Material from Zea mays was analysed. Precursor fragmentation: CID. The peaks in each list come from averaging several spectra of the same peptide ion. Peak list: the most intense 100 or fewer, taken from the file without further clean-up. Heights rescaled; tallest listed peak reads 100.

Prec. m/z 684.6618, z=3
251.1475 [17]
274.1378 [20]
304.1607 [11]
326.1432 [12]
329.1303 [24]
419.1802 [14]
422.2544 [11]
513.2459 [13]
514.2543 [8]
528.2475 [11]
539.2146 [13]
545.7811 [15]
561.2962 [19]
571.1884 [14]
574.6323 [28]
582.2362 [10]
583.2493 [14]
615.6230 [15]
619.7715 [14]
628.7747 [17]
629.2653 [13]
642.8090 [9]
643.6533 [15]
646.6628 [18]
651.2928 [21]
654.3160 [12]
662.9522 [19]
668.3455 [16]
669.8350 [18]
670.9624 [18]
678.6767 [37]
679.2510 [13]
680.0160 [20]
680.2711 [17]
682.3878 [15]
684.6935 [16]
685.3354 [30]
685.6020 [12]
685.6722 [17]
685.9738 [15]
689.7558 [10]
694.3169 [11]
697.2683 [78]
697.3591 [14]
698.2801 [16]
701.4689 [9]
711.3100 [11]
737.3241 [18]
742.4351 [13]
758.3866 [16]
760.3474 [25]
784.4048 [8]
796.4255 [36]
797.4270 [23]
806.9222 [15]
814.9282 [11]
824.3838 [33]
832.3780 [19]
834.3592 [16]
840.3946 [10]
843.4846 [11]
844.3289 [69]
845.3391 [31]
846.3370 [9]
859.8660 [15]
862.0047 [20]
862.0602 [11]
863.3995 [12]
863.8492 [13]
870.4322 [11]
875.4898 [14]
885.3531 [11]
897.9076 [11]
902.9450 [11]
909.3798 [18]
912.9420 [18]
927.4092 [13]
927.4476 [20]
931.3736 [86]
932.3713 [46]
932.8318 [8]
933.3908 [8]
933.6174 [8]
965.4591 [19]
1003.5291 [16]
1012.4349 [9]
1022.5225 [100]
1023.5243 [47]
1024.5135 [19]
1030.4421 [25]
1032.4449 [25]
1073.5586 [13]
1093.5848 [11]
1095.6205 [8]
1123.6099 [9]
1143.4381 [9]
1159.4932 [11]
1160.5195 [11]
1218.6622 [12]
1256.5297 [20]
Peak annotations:
b9 1022.5225
y7 931.3736
y5 697.2683
y6 844.3289
b9 M+1 1023.5243
y7 M+1 932.3713
b7 796.4255
y6 M+1 845.3391
y8 1030.4421
b7 M+1 797.4270
y10 1256.5297
b10(2+) 561.2962
b9 M+2 1024.5135
y10(2+) 628.7747
y5 M+1 698.2801
y10-H2O(2+) 619.7715
b8-H2O 875.4898
y3 419.1802
y15(2+) 927.4092
y5-H2O 679.2510
y9 1159.4932
y2 304.1607
y4 582.2362
y8-H2O 1012.4349
y6 M+2 846.3370
Peptide: VVLAHEFPEVSFDYDER
Match confidence: 99%
Next best: none close
Mods: none; Molecular formula: C94H134N22O30; Intensity explained: 40%; Bond coverage: 10 of 16; Order not fixed by the main ion series: L3-F7, E16-R17